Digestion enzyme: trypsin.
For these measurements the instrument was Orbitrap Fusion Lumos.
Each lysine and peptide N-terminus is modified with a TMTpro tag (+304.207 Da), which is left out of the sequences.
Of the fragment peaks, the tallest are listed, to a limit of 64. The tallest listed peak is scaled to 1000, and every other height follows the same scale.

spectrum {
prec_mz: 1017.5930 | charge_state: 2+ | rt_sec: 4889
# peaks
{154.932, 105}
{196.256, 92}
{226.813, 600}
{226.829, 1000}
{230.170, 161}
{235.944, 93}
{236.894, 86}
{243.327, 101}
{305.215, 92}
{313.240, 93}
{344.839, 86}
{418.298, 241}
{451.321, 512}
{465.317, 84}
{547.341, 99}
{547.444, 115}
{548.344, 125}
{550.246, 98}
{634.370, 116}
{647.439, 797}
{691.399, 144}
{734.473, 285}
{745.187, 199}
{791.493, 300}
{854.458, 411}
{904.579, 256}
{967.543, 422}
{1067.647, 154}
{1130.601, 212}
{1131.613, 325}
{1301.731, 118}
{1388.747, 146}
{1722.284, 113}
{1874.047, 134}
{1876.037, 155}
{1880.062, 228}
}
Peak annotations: y1 +K = 451.321; y3 +PV = 647.439; y4 +S = 734.473; y5 +G = 791.493; y6 +L = 904.579; y7 +Y = 1067.647; b1 +L = 418.298; b2 +E = 547.341; b3 +S = 634.370; b4 +G = 691.399; b5 +Y = 854.458; b6 +L = 967.543; b7 +Y = 1130.601; intact tag = 305.215
Assignment: LESGYLYLGSPVK [almost certain, 99%]
PTMs: only the fixed ones
Formula: C83[13C]14H154N16[15N]4O26
Calculated mass: 2033.1694 Da
Matched intensity: 49%
Backbone bonds with an ion: 11 of 12
Order not fixed by the main ion series: P11-V12